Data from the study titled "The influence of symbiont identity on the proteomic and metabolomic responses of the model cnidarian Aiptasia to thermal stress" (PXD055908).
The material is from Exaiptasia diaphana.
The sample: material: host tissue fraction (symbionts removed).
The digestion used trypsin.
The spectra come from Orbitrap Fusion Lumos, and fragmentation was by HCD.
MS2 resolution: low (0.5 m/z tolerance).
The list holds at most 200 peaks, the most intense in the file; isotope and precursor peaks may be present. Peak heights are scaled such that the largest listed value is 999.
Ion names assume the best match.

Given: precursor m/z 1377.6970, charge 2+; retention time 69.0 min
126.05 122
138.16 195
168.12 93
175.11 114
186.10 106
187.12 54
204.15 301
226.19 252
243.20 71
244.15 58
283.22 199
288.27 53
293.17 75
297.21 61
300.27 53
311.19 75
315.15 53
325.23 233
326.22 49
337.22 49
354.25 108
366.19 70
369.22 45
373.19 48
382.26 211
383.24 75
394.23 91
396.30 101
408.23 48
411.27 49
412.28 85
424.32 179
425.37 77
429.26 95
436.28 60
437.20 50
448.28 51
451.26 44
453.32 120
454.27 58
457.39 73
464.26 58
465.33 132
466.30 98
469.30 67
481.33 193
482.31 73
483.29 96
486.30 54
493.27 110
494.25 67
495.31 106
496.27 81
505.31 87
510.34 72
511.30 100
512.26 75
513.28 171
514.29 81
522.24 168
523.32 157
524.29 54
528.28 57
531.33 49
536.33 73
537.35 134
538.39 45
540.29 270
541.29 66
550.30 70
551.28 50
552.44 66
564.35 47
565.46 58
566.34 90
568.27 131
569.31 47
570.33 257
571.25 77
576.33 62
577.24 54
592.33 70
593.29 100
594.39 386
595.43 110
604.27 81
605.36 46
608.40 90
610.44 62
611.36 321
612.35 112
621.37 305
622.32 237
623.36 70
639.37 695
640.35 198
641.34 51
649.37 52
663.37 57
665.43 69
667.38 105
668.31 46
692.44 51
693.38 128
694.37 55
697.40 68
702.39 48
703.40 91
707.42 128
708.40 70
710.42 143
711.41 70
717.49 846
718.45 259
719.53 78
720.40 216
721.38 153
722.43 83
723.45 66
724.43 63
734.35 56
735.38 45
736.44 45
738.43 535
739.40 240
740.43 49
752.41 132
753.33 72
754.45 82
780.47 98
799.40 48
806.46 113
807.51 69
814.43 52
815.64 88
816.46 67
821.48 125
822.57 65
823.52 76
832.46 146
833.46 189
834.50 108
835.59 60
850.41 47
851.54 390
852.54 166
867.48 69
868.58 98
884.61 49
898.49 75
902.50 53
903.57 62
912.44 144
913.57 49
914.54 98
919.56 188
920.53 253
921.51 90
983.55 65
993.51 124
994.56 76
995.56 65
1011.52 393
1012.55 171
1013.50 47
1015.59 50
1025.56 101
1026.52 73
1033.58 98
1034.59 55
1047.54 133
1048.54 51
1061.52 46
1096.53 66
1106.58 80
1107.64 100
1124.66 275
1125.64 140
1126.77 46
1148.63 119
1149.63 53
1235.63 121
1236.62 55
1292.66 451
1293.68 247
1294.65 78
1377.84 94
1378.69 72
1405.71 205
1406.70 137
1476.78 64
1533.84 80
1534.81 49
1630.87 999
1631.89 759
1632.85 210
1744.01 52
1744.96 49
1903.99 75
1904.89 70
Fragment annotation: 175.11: y1 +R, 288.27: y2 +L, 513.28: y4 +PQ, 570.33: y5 +G, 717.49: y6 +F, 832.46: y7 +D, 919.56: y8 +S, 1047.54: y9 +Q, 1148.63: y10 +T, 1235.63: y11 +S, 1292.66: y12 +G, 1405.71: y13 +L, 703.40: y13^2, 1476.78: y14 +A, 1533.84: y15 +G, 1630.87: y16 +P, 1744.01: y17 +I, 1903.99: y18 +C[+57.0215], 315.15: b4, 412.28: b5 +P, 540.29: b6 +Q, 639.37: b7 +V, 738.43: b8 +V, 851.54: b9 +L, 1011.52: b10 +C[+57.0215], 1124.66: b11 +I, 495.31: y4-H2O, 552.44: y5-H2O, 814.43: y7-H2O, 902.50: y8-NH3, 297.21: b4-H2O, 394.23: b5-H2O, 522.24: b6-H2O, 621.37: b7-H2O, 720.40: b8-H2O, 833.46: b9-H2O, 993.51: b10-H2O, 1106.58: b11-H2O, 1107.64: b11-NH3, 611.36: a7, 710.42: a8, 823.52: a9, 983.55: a10, 1096.53: a11, 541.29: b6 13C, 571.25: y5 13C, 640.35: b7 13C, 718.45: y6 13C, 739.40: b8 13C, 852.54: b9 13C, 1012.55: b10 13C, 1048.54: y9 13C, 1125.64: b11 13C, 1149.63: y10 13C, 1236.62: y11 13C, 1293.68: y12 13C, 1406.70: y13 13C, 1534.81: y15 13C, 1631.89: y16 13C, 1744.96: y17 13C, 1904.89: y18 13C
Potential peptides:
1. AGEGPQVVLC[+57.0215]IPGALGSTQSDFGPQLR - 99%
Molecular formula: C119H192N34O39S
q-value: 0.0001
Species: Exaiptasia diaphana
Order not fixed by the main ion series: A1-G4, P24-Q25